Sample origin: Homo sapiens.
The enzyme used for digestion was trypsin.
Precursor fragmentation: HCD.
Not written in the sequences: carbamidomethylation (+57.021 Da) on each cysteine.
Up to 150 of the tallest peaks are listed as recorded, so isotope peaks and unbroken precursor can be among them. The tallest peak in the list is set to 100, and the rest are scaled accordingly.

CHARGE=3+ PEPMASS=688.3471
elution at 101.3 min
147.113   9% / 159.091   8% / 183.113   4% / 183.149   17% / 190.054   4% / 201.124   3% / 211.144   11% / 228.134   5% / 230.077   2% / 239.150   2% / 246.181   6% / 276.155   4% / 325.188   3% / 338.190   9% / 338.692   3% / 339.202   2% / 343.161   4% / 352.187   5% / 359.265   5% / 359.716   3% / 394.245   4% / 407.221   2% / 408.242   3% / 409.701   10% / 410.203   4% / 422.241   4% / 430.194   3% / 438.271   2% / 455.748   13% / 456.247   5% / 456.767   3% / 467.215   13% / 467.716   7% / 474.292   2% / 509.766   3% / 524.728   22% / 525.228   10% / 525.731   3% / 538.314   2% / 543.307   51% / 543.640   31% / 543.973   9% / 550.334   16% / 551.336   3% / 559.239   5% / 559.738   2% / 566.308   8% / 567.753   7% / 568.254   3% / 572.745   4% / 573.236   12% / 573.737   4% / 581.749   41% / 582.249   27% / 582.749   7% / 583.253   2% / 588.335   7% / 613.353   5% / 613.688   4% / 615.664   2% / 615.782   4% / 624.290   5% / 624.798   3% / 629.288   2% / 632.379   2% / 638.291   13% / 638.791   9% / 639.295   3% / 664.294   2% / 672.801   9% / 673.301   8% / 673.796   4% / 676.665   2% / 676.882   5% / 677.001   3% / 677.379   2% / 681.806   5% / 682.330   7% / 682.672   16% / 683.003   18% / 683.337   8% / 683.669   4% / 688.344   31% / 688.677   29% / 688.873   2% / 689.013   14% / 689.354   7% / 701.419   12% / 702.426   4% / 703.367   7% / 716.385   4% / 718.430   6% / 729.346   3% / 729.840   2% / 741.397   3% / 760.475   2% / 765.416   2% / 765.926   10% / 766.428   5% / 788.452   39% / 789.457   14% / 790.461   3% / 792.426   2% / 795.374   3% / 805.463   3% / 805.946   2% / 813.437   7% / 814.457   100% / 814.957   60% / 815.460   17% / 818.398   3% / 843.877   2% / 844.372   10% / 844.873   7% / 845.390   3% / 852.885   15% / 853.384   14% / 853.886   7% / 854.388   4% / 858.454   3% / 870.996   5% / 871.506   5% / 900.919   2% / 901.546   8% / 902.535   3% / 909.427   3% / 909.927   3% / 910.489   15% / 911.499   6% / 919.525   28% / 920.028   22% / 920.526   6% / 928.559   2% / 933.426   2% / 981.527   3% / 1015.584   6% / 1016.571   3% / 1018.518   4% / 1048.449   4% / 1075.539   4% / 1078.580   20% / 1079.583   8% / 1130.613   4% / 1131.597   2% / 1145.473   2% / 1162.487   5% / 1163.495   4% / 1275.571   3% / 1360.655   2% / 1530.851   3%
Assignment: VRYFHDDDNLSLNDLVK [99%]
Elemental formula: C91H139N25O30
Matched intensity: 47%
Backbone bonds with an ion: 13 of 16
Observed mass: 2062.019 Da
Order not fixed by the main ion series: V1-F4
Fragment annotation: 147.113: y1, 246.181: y2, 359.265: y3, 474.292: y4, 588.335: y5, 701.419: y6, 788.452: y7, 1015.584: y9, 1130.613: y10, 1360.655: y12, 566.308: b4, 703.367: b5, 352.187: b5++, 818.398: b6, 409.701: b6++, 933.426: b7, 467.215: b7++, 1048.449: b8, 524.728: b8++, 1162.487: b9, 581.749: b9++, 1275.571: b10, 638.291: b10++, 681.806: b11++, 795.374: b13++, 852.885: b14++, 909.427: b15++, 239.150: b2-NH3, 1145.473: b9-NH3, 572.745: b9-H2O++, 573.236: b9-NH3++, 629.288: b10-H2O++, 672.801: b11-H2O++, 729.346: b12-H2O++, 843.877: b14-H2O++, 844.372: b14-NH3++, 900.919: b15-NH3++, 538.314: a4, 682.672: parent-NH3+++, 688.344: parent+++, 183.113: internal-LS-H2O, 201.124: internal-LS, 230.077: internal-DN, 343.161: internal-DNL, 430.194: internal-DNLS, 456.247: internal-LNDL, 410.203: b6++ 13C, 467.716: b7++ 13C, 525.228: b8++ 13C, 525.731: b8++ 13C2, 573.737: b9-NH3++ 13C, 582.249: b9++ 13C, 582.749: b9++ 13C2, 583.253: b9++ 13C3, 638.791: b10++ 13C, 639.295: b10++ 13C2, 673.301: b11-H2O++ 13C, 673.796: b11-H2O++ 13C2, 683.003: parent-NH3+++ 13C, 683.337: parent-NH3+++ 13C2, 683.669: parent-NH3+++ 13C3, 688.677: parent+++ 13C, 689.013: parent+++ 13C2, 702.426: y6 13C, 789.457: y7 13C, 790.461: y7 13C2, 844.873: b14-NH3++ 13C, 853.384: b14++ 13C, 853.886: b14++ 13C2, 854.388: b14++ 13C3, 909.927: b15++ 13C, 1163.495: b9 13C
Probably mixed in: AGVPLPPNLKPAPPPTIEEK, charge 3, m/z 689.06; its peaks: 228.134: b3, 276.155: y2, 325.188: b4, 438.271: b5, 632.379: b7, 716.385: y6, 813.437: y7, 910.489: y8, 981.527: y9, 1078.580: y10, 1530.851: y14